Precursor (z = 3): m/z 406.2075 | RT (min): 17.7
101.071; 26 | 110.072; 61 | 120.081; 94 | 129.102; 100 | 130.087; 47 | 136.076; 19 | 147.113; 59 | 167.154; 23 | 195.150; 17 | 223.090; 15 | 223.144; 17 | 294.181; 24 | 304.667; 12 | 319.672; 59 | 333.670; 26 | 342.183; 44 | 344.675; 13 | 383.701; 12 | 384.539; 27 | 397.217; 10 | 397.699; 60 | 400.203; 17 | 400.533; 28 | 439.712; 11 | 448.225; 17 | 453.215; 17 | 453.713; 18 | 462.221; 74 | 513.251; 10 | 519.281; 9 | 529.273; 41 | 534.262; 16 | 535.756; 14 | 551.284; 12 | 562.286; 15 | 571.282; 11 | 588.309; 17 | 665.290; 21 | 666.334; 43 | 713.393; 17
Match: SGRLN[Deamidated]HQEFK [0.98]
Molecular formula: C52H81N17O17 | Error: +0.9 ppm | Matched intensity: 68% | Source protein: Spectrin alpha chain, non-erythrocytic 1 (Sptan1, P16546) | Protein positions: 2340-2349 | Precursor neutral mass: 1215.601 Da | Order taken from the database: S1-N5
What each peak is:
147.113  y1
294.181  y2
551.284  y4
344.675  y5^2
529.273  b5
666.334  b6
333.670  b6^2
397.699  b7^2
462.221  b8^2
535.756  b9^2
129.102  y1-H2O
130.087  y1-NH3
534.262  y4-NH3
397.217  b4-NH3
453.215  b8-H2O^2
400.203  precursor-H2O^3
400.533  precursor-NH3^3
101.071  Imm-Q
110.072  Imm-H
120.081  Imm-F
453.713  b8-H2O^2 M+1

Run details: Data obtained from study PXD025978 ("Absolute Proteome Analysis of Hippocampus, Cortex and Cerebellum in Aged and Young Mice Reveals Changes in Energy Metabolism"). The analysed material came from Mus musculus. Recorded for this sample: strain: C57BL/10J; extract: SDS lysate, MED FASP LysC and trypsin digest. The peptides result from digestion with trypsin. Acquisition: HCD on Q Exactive HF.